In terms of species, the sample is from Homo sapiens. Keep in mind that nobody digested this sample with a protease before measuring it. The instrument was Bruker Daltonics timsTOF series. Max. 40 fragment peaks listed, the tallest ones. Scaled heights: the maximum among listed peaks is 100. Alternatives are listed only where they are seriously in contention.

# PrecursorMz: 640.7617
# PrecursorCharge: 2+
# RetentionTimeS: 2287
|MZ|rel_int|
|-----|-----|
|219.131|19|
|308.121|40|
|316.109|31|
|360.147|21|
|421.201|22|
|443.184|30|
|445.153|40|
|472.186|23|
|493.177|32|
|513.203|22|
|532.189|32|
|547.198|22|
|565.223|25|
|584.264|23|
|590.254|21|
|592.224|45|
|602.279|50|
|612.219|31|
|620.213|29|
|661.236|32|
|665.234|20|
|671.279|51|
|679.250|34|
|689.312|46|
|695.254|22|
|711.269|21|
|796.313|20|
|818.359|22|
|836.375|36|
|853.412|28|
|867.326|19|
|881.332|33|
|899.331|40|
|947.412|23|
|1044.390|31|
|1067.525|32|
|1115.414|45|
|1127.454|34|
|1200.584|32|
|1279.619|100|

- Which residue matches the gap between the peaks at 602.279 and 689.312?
  They sit 87.033 apart, and that matches serine (S) (residue mass 87.032).

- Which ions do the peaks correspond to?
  {"y2": 219.131, "y5": 602.279, "y6": 689.312, "y7": 836.375, "b3": 316.109, "b4": 445.153, "b5": 592.224, "b6": 679.250, "b8": 899.331, "y4-H2O": 421.201, "y5-H2O": 584.264, "y7-H2O": 818.359, "y8-H2O": 947.412, "b6-H2O": 661.236, "b8-H2O": 881.332, "b9-H2O": 1044.390, "int SYG": 308.121}

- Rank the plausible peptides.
  GEEEFSYGYSL
Estimated probability: 99%

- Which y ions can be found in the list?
  y2, y5, y6 and y7.

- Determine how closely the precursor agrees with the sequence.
  By calculation the m/z is 640.7695, which means an error of -12.2 ppm.